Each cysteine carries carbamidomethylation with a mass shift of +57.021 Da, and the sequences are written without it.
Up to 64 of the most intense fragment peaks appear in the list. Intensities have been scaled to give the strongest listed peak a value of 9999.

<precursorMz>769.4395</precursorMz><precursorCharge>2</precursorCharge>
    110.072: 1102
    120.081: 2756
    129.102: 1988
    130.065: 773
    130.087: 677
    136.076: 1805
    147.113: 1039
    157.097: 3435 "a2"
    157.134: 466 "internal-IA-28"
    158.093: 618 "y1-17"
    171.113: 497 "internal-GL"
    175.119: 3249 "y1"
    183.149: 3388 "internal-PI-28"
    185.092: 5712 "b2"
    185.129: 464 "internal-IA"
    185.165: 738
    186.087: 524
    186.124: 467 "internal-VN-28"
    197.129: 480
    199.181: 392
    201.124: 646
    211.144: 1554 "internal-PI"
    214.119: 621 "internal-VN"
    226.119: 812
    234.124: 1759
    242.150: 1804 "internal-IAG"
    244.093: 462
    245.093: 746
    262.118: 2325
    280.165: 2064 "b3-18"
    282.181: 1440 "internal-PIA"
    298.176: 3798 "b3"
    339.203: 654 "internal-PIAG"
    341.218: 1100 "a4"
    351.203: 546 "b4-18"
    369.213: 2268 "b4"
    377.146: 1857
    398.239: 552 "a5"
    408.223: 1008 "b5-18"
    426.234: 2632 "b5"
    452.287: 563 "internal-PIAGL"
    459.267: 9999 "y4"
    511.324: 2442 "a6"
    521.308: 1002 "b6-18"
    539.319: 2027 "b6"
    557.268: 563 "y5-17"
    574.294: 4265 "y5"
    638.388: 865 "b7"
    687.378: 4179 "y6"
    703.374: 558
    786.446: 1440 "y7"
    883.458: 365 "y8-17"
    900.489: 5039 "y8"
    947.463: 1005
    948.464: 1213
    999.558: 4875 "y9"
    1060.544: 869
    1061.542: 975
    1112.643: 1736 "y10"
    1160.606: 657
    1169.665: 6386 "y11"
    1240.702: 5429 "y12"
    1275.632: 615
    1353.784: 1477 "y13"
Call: SPIAGLVNVLN[+0.9840]GNIR
Assignment confidence: almost certain
Modifications: deamidation on N11
Formula: C67H116N20O21
Mass error: +1.3 ppm
Explained intensity: 77%
Cleavages seen: 11 of 14
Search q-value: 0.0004
Source protein: Large ribosomal subunit protein uL10 (rplJ, A3DIZ2)
Organism: Acetivibrio thermocellus
Precursor neutral mass: 1536.864 Da
Order not shown by the fragments: S1-P2, G12-I14

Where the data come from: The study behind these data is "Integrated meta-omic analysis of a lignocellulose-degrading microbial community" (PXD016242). Sample details: organism: SEM1b microbial consortium (Ruminiclostridium thermocellum, Coprothermobacter proteolyticus, Methanothermobacter thermautotrophicus and others); material: cells from culture; medium: spruce cellulose medium; time: 13 h. Proteins were digested with trypsin. Setup: Q Exactive, HCD.